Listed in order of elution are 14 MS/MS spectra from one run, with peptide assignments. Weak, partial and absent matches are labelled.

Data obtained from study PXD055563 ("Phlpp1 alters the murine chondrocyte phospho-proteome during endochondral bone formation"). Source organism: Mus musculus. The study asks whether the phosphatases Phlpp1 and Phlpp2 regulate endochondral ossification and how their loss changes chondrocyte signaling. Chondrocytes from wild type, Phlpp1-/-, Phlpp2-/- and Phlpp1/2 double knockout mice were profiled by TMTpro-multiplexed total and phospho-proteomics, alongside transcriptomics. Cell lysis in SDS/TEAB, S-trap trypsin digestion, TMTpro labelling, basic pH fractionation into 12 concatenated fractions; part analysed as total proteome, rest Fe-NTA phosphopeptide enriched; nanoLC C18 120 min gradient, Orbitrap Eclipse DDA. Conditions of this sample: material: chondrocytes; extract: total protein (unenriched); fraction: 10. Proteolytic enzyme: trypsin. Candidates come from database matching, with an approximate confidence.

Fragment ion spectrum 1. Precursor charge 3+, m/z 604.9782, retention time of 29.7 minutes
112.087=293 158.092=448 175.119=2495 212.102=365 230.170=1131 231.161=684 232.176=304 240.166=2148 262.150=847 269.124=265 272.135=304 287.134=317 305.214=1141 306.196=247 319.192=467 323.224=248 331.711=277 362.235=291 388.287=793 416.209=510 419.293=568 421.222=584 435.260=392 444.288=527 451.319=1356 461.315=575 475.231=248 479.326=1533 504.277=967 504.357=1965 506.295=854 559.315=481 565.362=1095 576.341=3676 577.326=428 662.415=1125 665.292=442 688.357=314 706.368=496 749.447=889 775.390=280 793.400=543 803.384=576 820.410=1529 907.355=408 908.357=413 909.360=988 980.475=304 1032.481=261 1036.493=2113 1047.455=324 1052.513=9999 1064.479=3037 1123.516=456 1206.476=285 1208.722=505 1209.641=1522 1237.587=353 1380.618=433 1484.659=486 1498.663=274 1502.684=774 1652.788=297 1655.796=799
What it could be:
1. [+304.2071]-RN[+0.9840]EDEDSPNK[+304.2071], 99%
Mods: a TMTpro tag on the N-terminus, deamidation on N2 and a TMTpro tag on K10 | Backbone bonds with an ion: 8 of 9 | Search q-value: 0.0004 | Organism: Mus musculus
Fragment ions: 112.087 immonium R-NH3, 231.161 b1++, 305.214 intact tag, 331.711 y3++, 451.319 y1, 461.315 b1, 475.231 b5++, 559.315 b2-NH3, 565.362 y2, 576.341 b2, 662.415 y3, 688.357 b3-NH3, 749.447 y4, 803.384 b4-NH3, 820.410 b4, 1047.455 b6-NH3, 1064.479 b6, 1237.587 y8

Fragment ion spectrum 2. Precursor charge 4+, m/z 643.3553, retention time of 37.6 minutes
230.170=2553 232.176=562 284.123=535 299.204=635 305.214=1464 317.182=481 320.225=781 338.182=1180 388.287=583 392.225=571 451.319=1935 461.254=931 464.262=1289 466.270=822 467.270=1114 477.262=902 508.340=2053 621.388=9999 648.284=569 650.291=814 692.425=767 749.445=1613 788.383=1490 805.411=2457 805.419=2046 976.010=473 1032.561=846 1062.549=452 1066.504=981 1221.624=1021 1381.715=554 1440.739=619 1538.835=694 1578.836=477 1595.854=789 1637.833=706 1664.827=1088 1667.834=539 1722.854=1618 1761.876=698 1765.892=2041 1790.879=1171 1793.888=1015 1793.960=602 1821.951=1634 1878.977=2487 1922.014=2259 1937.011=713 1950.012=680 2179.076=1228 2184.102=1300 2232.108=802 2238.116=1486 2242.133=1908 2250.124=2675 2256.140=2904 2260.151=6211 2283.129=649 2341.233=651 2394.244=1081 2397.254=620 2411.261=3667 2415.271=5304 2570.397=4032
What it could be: unassigned

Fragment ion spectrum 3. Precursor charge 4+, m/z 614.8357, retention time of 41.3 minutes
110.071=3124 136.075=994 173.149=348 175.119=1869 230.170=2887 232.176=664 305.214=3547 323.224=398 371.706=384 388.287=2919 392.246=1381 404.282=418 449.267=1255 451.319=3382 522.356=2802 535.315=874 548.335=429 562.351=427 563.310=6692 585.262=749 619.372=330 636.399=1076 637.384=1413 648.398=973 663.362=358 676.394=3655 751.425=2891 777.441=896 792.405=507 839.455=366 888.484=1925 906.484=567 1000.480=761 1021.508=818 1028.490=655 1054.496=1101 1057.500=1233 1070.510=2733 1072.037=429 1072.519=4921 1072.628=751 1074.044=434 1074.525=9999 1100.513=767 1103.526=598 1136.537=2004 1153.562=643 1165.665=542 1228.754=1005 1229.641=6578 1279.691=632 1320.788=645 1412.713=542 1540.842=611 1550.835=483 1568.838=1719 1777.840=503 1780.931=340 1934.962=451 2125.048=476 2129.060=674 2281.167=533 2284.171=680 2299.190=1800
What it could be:
1. [+304.2071]-SGNLTEDDK[+304.2071]HN[+0.9840]NAK[+304.2071], 60%
2. [+304.2071]-SGNLTEDDK[+304.2071]HNN[+0.9840]AK[+304.2071], 40%
Organism: Mus musculus
Fragment ions, taking the likeliest candidate: 110.071 immonium H, 305.214 intact tag, 392.246 b1, 449.267 b2, 451.319 y1, 522.356 y2, 535.315 a3, 563.310 b3, 619.372 y3-NH3, 636.399 y3, 648.398 a4, 663.362 int DDK[+304.2071], 676.394 b4, 751.425 y4, 777.441 b5, 792.405 int EDDK[+304.2071], 888.484 y5, 906.484 b6, 1021.508 b7, 1136.537 b8, 1320.788 y6, 1540.842 a9, 1550.835 y8, 1568.838 b9, 1780.931 y10, 1934.962 b12

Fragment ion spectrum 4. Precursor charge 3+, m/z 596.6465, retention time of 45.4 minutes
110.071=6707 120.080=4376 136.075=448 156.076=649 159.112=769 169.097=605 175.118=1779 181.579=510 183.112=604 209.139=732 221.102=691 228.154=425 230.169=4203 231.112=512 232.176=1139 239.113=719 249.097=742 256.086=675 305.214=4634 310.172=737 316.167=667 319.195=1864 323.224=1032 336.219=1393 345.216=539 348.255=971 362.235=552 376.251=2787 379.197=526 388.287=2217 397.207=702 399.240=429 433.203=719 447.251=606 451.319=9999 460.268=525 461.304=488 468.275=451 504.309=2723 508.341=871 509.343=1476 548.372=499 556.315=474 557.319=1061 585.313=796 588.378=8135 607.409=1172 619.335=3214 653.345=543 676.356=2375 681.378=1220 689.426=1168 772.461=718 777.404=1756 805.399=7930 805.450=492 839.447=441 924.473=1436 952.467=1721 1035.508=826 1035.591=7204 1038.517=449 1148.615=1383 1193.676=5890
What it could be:
1. [+304.2071]-AQN[+0.9840]GEFM[+15.9949]THK[+304.2071], 99%
Mods: a TMTpro tag on the N-terminus, deamidation on N3, oxidation on M7 and a TMTpro tag on K10 | Backbone bonds with an ion: 9 of 9 | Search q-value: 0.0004 | Organism: Mus musculus
Fragment ions: 110.071 immonium H, 120.080 immonium F, 221.102 int TH-H2O, 239.113 int TH, 305.214 intact tag, 345.216 y3++, 348.255 a1, 376.251 b1, 451.319 y1, 504.309 b2, 588.378 y2, 619.335 b3, 676.356 b4, 689.426 y3, 772.461 y4-CH4SO, 777.404 a5, 805.399 b5, 924.473 a6, 952.467 b6, 1035.508 b7-CH4SO

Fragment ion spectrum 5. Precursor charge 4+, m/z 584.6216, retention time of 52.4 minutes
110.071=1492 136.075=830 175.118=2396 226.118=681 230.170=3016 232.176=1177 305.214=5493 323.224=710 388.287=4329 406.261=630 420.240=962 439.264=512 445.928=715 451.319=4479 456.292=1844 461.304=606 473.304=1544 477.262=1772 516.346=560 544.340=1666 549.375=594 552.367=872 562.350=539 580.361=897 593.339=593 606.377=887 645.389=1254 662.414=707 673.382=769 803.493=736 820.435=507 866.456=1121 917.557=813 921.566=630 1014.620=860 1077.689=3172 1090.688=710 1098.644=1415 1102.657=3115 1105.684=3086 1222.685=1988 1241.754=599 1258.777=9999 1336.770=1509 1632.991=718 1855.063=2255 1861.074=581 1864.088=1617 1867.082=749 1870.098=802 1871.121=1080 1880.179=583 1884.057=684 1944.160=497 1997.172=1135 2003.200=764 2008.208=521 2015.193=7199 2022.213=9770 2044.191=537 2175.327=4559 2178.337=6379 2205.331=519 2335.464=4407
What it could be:
1. [+304.2071]-PAATK[+304.2071]PATTK[+304.2071]PLAR, 99%
Mods: a TMTpro tag on the N-terminus, a TMTpro tag on K5 and a TMTpro tag on K10 | Backbone bonds with an ion: 7 of 13 | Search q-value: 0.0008 | Organism: Mus musculus
Fragment ions: 175.118 y1, 305.214 intact tag, 439.264 y4-NH3, 456.292 y4, 473.304 b2, 516.346 a3, 544.340 b3, 580.361 prec-NH3++++, 645.389 b4, 803.493 int PATTK[+304.2071], 1077.689 b5, 1090.688 y7, 1241.754 y9-NH3, 1258.777 y9, 1880.179 b10, 2335.464 prec

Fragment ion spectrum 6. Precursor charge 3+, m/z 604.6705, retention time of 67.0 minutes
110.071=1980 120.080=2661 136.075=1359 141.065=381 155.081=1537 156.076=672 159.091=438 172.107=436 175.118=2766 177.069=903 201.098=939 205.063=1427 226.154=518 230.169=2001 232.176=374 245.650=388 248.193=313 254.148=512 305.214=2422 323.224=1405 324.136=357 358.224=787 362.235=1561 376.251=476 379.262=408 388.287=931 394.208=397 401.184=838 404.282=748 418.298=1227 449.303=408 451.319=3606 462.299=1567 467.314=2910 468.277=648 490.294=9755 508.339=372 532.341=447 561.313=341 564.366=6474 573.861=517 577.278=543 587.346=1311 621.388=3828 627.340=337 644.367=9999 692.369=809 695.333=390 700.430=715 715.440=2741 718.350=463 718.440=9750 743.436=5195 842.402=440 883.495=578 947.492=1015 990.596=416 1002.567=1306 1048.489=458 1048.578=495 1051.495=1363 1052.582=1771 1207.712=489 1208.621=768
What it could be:
1. [+304.2071]-GQPGVM[+15.9949]GFPGP[+15.9949]K[+304.2071], 90%
Mods: a TMTpro tag on the N-terminus, oxidation on M6, oxidation on P11 and a TMTpro tag on K12 | Backbone bonds with an ion: 10 of 11 | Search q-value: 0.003
Fragment ions: 120.080 immonium F, 155.081 int PG, 177.069 int M[+15.9949]G-CO, 205.063 int M[+15.9949]G, 254.148 int PGV, 305.214 intact tag, 362.235 b1, 401.184 int PGVM[+15.9949], 451.319 y1, 462.299 a2, 490.294 b2, 564.366 y2, 587.346 b3, 621.388 y3, 627.340 b4-NH3, 644.367 b4, 700.430 y4-H2O, 715.440 a5, 718.440 y4, 743.436 b5, 883.495 b7-CH4SO, 947.492 b7, 1208.621 y9-NH3

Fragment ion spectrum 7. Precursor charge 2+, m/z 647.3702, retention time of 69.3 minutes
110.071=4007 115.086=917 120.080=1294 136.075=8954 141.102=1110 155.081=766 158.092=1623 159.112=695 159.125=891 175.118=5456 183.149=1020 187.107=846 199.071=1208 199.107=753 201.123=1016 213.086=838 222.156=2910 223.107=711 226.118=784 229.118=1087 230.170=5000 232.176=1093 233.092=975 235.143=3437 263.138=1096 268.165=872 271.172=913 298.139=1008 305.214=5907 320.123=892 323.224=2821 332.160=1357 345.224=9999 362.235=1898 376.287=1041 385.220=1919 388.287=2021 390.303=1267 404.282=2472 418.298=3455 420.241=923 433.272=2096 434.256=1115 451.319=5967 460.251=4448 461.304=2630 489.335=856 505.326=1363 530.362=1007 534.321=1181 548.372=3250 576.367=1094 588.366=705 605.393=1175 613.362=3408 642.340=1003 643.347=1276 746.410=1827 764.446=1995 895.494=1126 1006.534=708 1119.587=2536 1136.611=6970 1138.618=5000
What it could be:
1. [+304.2071]-VTTLDN[+0.9840]GLR, 99%
Mods: a TMTpro tag on the N-terminus and deamidation on N6 | Backbone bonds with an ion: 6 of 8 | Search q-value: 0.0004 | Organism: Mus musculus
Fragment ions: 158.092 y1-NH3, 175.118 y1, 305.214 intact tag, 345.224 y3, 376.287 a1, 404.282 b1, 460.251 y4, 505.326 b2, 588.366 b3-H2O, 1006.534 b7

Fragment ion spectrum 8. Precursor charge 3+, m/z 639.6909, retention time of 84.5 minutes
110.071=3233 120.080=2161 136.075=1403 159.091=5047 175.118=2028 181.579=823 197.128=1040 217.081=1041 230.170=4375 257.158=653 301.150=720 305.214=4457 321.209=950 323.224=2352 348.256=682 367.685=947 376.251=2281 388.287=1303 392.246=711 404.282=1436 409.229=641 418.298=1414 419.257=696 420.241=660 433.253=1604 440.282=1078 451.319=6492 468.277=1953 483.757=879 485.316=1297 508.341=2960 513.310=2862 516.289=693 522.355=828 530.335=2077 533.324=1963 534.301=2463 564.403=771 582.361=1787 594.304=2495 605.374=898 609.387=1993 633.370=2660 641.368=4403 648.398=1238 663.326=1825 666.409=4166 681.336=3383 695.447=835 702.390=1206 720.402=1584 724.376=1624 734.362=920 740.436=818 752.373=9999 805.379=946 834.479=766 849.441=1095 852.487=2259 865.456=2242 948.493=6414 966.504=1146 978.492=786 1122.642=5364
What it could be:
1. [+304.2071]-SSDSALTVWGTGK[+304.2071], 99%
Mods: a TMTpro tag on the N-terminus and a TMTpro tag on K13 | Backbone bonds with an ion: 11 of 12 | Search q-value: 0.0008 | Organism: Mus musculus
Fragment ions: 159.091 immonium W, 305.214 intact tag, 392.246 b1, 451.319 y1, 508.341 y2, 594.304 b3, 609.387 y3, 648.398 y4-H2O, 663.326 b4-H2O, 666.409 y4, 681.336 b4, 724.376 a5, 734.362 b5-H2O, 752.373 b5, 834.479 y5-H2O, 852.487 y5, 865.456 b6, 948.493 b7-H2O, 966.504 b7

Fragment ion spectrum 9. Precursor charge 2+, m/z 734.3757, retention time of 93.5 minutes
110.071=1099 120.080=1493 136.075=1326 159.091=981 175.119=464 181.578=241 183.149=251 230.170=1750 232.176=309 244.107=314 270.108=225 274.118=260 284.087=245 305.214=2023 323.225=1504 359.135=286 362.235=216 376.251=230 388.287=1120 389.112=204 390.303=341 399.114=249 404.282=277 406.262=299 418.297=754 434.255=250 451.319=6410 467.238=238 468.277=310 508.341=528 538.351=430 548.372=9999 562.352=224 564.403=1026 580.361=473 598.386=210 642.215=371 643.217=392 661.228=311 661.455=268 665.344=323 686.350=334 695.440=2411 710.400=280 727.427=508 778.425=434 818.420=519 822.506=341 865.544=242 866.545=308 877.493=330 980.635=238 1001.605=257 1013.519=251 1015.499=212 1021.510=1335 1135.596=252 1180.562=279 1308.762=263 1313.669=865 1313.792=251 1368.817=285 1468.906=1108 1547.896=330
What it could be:
1. EGDDWGIFPK[+304.2071], 65%
Fragment ions: 120.080 immonium F, 159.091 immonium W, 244.107 int WG, 284.087 b3-H2O, 305.214 intact tag, 359.135 int DWG, 399.114 b4-H2O, 451.319 y1, 548.372 y2, 642.215 b6-H2O, 695.440 y3, 865.544 y5

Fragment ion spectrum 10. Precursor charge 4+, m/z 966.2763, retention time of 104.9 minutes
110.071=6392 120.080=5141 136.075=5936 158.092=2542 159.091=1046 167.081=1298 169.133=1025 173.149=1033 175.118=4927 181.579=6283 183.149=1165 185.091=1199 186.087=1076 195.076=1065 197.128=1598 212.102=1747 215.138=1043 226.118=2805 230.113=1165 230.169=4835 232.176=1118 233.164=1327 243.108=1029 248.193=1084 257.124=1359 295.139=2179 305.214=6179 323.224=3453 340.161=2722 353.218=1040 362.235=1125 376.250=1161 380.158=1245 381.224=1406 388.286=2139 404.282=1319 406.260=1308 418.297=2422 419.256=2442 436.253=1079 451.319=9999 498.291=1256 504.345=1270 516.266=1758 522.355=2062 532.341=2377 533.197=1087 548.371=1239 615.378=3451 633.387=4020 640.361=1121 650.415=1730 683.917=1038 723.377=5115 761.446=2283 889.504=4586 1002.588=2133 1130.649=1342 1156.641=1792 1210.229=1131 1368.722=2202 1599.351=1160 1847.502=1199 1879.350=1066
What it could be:
1. [+304.2071]-NLTQQLQTTC[+57.0215]QTVLVNAQGLPQNIQDQAK[+304.2071] at M+1, 90%
Mods: a TMTpro tag on the N-terminus, carbamidomethylation on C10 and a TMTpro tag on K29 | Backbone bonds with an ion: 10 of 28 | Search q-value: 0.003 | Organism: Mus musculus
Fragment ions: 257.124 int AQG, 305.214 intact tag, 340.161 int PQN, 419.256 b1, 451.319 y1, 504.345 a2, 522.355 y2, 532.341 b2, 615.378 b3-H2O, 633.387 b3, 650.415 y3, 761.446 b4, 889.504 b5, 1002.588 b6, 1130.649 b7

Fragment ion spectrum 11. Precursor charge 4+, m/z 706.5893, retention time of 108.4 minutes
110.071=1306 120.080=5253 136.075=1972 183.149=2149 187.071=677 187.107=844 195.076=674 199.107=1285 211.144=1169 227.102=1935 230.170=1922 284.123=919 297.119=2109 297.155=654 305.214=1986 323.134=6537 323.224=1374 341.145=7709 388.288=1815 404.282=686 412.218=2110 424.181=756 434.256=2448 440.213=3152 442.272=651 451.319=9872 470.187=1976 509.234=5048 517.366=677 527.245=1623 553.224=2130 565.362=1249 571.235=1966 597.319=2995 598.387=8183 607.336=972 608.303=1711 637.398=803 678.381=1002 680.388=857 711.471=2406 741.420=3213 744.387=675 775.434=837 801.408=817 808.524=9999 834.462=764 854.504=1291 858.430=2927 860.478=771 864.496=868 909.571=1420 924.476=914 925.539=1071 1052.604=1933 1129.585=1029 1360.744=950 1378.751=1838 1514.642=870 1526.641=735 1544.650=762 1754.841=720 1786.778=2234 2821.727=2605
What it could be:
1. [+304.2071]-EYFGGFGEVESIELPM[+15.9949]DNK[+304.2071] plus a calcium ion in place of two protons (+37.947 Da), site not determined, 80%
2. [+304.2071]-EYFGGFGEVESIELP[+15.9949]MDNK[+304.2071] with a calcium ion in place of two protons (+37.947 Da) (unlocalised), 10%
Organism: Mus musculus
Fragment ions, taking the likeliest candidate: 120.080 immonium F, 136.075 immonium Y, 305.214 intact tag, 434.256 b1, 451.319 y1, 565.362 y2, 597.319 b2, 680.388 y3, 744.387 b3, 801.408 b4, 858.430 b5, 860.478 y5-CH4SO, 924.476 y5, 1526.641 b11-H2O, 1544.650 b11, 1754.841 y13-CH4SO, 1786.778 b13

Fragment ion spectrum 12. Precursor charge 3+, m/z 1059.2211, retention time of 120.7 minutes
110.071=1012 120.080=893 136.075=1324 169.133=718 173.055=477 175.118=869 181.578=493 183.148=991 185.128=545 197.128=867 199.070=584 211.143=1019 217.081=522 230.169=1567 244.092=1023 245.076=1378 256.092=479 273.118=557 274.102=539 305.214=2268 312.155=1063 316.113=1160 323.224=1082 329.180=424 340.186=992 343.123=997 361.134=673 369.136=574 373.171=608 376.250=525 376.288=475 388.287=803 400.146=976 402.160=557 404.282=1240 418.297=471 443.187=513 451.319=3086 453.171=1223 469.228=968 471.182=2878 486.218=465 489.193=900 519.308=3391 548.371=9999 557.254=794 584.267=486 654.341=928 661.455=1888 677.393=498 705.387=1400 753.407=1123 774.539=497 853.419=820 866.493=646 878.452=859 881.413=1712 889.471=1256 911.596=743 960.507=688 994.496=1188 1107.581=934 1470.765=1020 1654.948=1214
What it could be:
1. SGTDGAIALTGVDEAYPLEEFQHLLPK[+304.2071], 90%
Mods: a TMTpro tag on K27 | Backbone bonds with an ion: 8 of 26 | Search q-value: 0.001 | Organism: Mus musculus
Fragment ions: 110.071 immonium H, 120.080 immonium F, 136.075 immonium Y, 244.092 int DGA, 256.092 int GTD-H2O, 274.102 int GTD, 305.214 intact tag, 316.113 int DEA, 340.186 int PLE, 343.123 b4-H2O, 361.134 b4, 373.171 int TGVD, 400.146 b5-H2O, 451.319 y1, 469.228 int PLEE, 471.182 b6-H2O, 489.193 b6, 548.371 y2, 584.267 b7-H2O, 661.455 y3, 774.539 y4, 911.596 y5, 1107.581 y16-H2O++, 1654.948 y11

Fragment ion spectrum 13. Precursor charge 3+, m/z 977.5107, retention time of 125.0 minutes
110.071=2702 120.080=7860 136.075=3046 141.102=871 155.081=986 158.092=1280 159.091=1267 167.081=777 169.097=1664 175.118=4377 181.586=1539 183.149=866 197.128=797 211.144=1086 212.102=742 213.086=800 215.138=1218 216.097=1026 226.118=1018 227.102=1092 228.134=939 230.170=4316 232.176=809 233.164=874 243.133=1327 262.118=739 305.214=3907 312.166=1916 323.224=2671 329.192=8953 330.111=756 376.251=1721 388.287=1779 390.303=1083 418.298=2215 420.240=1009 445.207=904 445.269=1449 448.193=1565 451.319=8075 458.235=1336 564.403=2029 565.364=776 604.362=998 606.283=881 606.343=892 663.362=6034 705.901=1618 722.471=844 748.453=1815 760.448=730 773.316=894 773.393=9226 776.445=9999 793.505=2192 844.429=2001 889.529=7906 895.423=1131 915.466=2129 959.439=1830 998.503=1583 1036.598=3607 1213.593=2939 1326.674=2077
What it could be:
1. [+304.2071]-ATEGILFFNLELSQM[+15.9949]AAPAFEPGR at M+1, 99%
Mods: a TMTpro tag on the N-terminus and oxidation on M15 | Backbone bonds with an ion: 12 of 23 | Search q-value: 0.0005 | Organism: Mus musculus
Fragment ions: 120.080 immonium F, 141.102 int AP-CO, 155.081 int PG, 158.092 y1-NH3, 169.097 int AP, 175.118 y1, 215.138 int LE-CO, 216.097 int SQ, 227.102 int EP, 228.134 int NL, 243.133 int LE, 262.118 int FN, 305.214 intact tag, 312.166 y3-NH3, 329.192 y3, 376.251 b1, 445.207 int PAFE, 458.235 y4, 606.343 b3, 663.362 b4, 748.453 a5, 773.393 y7, 776.445 b5, 844.429 y8, 889.529 b6, 915.466 y9, 998.503 y10-CH4SO, 1036.598 b7, 1213.593 y12-CH4SO, 1326.674 y13-CH4SO

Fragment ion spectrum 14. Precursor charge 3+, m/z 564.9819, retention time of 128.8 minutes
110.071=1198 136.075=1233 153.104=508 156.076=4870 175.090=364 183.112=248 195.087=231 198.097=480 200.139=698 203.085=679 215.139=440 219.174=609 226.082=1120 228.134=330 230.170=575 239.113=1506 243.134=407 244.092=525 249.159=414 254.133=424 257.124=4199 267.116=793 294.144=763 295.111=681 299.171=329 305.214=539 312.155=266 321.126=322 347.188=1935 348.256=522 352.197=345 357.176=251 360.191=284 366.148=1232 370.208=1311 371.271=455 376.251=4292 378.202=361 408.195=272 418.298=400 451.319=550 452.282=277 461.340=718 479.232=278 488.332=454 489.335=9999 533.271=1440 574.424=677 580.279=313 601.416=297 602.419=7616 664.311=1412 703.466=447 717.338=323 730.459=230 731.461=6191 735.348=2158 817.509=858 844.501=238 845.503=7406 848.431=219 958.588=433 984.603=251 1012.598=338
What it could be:
1. [+304.2071]-ALLENIAMYLTH, 99%
Mods: a TMTpro tag on the N-terminus | Backbone bonds with an ion: 11 of 11 | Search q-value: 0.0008 | Organism: Mus musculus
Fragment ions: 110.071 immonium H, 136.075 immonium Y, 156.076 y1, 175.090 int AM-CO, 200.139 int NI-CO, 203.085 int AM, 215.139 int LT, 226.082 int EN-H2O, 228.134 int NI, 239.113 y2-H2O, 243.134 int LE, 244.092 int EN, 257.124 y2, 267.116 int MY-CO, 295.111 int MY, 299.171 int NIA, 305.214 intact tag, 348.256 a1, 352.197 y3-H2O, 357.176 int LEN, 360.191 int YLT-H2O, 366.148 int AMY, 370.208 y3, 376.251 b1, 378.202 int YLT, 408.195 int MYL, 461.340 a2, 479.232 int IAMY, 489.335 b2, 533.271 y4, 574.424 a3, 602.419 b3, 664.311 y5, 703.466 a4, 717.338 y6-H2O, 731.461 b4, 735.348 y6, 817.509 a5, 845.503 b5, 848.431 y7, 958.588 b6, 1012.598 b7-NH3